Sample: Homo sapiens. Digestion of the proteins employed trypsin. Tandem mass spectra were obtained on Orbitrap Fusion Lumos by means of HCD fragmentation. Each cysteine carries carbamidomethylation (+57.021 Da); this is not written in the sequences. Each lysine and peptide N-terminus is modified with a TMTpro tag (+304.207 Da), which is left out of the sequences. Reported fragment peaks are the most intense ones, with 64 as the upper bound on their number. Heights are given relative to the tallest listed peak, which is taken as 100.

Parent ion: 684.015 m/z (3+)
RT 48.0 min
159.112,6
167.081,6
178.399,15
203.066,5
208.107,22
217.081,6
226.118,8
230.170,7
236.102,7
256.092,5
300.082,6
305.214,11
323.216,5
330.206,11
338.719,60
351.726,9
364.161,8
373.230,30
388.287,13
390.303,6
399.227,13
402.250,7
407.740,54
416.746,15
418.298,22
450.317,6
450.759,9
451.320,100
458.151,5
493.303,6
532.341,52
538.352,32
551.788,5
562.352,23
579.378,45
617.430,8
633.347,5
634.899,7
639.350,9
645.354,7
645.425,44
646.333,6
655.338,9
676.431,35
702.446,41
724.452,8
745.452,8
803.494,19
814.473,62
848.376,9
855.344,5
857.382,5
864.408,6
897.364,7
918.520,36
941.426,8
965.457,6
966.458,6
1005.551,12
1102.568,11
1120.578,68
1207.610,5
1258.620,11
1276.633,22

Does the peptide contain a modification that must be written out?
Yes, the following: phosphorylation on S10.

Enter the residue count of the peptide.
Residue count: 13.

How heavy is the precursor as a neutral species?
2049.023 Da, i.e. (m/z − 1.00728) × 3.

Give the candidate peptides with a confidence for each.
* LNLGTDSDSS[+79.9663]PQK, 99%

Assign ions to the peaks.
{"451.320": "y1", "1120.578": "b8", "338.719": "y3^2", "532.341": "b2", "579.378": "y2", "645.425": "b3", "702.446": "b4", "918.520": "b6", "676.431": "y3", "373.230": "y4-H3PO4^2", "562.352": "y2-NH3", "1276.633": "b10-H3PO4", "418.298": "b1", "803.494": "b5", "416.746": "y5-H3PO4^2", "1005.551": "b7", "1102.568": "b8-H2O", "305.214": "intact tag", "330.206": "y3-NH3^2", "617.430": "a3", "226.118": "internal PQ", "745.452": "y4-H3PO4", "390.303": "a1", "217.081": "internal TD", "1207.610": "b9", "203.066": "internal DS"}

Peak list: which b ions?
b1, b2, b3, b4, b5, b6, b7, b8 and b9.

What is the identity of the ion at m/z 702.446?
The ion b4 accounts for m/z 702.446: the first 4 residues (LNLG), charge 1+.

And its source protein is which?
Serine/threonine-protein kinase N1 (PKN1, Q16512), residues 553 to 565.